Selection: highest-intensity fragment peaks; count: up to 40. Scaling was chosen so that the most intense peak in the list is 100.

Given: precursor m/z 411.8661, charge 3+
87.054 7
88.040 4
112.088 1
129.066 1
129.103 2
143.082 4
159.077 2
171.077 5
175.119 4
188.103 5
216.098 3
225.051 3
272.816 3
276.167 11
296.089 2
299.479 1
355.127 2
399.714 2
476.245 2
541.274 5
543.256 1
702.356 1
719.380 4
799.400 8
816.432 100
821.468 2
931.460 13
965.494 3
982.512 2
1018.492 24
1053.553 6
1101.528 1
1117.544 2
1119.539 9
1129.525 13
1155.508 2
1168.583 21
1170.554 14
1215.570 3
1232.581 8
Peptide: NTSDPSRAETR - 99%
Mods: none
Mass error: +1.6 ppm
Explained intensity: 66%
Bonds covered: 8 of 10
Protein match: Nuclear receptor coactivator 2 (NCOA2, Q15596)
Residues whose order the peaks leave open: S6-R7, A8-E9
Fragment assignments: 175.12 -> y(1), 276.17 -> y(2), 476.25 -> y(4), 719.38 -> y(6), 816.43 -> y(7), 931.46 -> y(8), 1018.49 -> y(9), 1119.54 -> y(10), 216.10 -> b(2), 702.36 -> y(6)-NH3, 799.40 -> y(7)-NH3, 399.71 -> y(7)-H2O²⁺, 1101.53 -> y(10)-H2O, 87.05 -> a(1), 188.10 -> a(2), 541.27 -> int(PSRAE), 88.04 -> D immonium, 112.09 -> R-NH3 immonium

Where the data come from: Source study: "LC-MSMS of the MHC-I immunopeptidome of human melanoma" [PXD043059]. Derived from Homo sapiens. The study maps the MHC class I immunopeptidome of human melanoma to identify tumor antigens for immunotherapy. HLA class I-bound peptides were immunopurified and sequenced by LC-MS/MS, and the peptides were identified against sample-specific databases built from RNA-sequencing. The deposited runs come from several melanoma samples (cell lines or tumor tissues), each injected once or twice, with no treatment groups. Recorded for this sample: extract: MHC class I immunoprecipitated peptides. The peptides were measured without protease digestion. These spectra were measured on orbitrap.